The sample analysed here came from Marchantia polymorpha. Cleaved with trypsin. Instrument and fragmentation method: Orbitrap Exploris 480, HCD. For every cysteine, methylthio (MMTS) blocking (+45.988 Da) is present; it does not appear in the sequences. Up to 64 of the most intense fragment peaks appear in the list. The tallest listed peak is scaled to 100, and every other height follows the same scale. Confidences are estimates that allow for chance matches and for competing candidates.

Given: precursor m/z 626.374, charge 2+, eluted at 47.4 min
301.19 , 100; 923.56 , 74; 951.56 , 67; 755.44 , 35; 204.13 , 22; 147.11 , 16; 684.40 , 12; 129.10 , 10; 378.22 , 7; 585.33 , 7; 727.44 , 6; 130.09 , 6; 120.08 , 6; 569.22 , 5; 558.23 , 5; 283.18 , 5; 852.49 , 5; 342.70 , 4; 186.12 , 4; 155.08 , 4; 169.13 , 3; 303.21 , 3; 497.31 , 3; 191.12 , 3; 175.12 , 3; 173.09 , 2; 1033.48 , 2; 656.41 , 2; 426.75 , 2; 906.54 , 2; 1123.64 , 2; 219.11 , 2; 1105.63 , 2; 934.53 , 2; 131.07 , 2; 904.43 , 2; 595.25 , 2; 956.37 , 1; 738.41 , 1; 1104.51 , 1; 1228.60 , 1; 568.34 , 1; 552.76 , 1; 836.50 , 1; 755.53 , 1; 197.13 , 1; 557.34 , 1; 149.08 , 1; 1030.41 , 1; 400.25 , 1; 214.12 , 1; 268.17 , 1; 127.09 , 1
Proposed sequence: RESLVVAPVPGK [99%]
Theoretical neutral mass: 1250.7347 Da
Explained intensity: 88%
Bonds covered: 7 of 11
Measured neutral mass: 1250.733 Da
Order not fixed by the main ion series: R1-V5
Peak labels: 127.09 int(PG-CO); 129.10 y1-H2O+; 130.09 y1-NH3+; 147.11 y1+; 155.08 int(PG); 169.13 int(PV-CO); 186.12 y2-H2O+; 197.13 int(PV); 204.13 y2+; 268.17 int(VAP); 283.18 y3-H2O+; 301.19 y3+; 342.70 b6++; 378.22 b7++; 400.25 y4+; 426.75 b8++; 497.31 y5+; 557.34 a5+; 568.34 y6+; 585.33 b5+; 656.41 a6+; 684.40 b6+; 727.44 a7+; 738.41 b7-NH3+; 755.44 b7+; 852.49 b8+; 923.56 a9+; 934.53 b9-NH3+; 951.56 b9+; 1105.63 b11+